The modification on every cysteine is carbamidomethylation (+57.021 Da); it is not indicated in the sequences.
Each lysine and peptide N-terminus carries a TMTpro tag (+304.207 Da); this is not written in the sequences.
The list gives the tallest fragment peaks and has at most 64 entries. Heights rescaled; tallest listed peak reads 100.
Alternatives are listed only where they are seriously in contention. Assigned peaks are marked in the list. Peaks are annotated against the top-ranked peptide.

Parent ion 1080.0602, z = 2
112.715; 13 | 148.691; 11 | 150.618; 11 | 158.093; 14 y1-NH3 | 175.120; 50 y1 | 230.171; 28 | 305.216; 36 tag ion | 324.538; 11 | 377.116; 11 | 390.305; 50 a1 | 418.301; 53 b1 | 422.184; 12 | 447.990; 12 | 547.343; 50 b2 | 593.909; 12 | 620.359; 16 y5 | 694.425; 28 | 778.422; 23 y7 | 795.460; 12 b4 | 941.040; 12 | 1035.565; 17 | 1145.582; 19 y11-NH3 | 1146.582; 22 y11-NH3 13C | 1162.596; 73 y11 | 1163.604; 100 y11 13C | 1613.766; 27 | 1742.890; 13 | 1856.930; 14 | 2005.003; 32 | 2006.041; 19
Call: IEFTSDQGQAASAFNIR
Reliability: fairly confident
Precursor mass error: +3.7 ppm; Intensity explained: 65%; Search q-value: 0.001; Order taken from the database: F3-T4, S5-D6, Q7-A10, A11-S12, A13-I16

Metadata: The specimen is from Mus musculus. Conditions of this sample: material: medial prefrontal cortex. Enzyme used for proteolysis: trypsin. Which instrument? Orbitrap Fusion Lumos.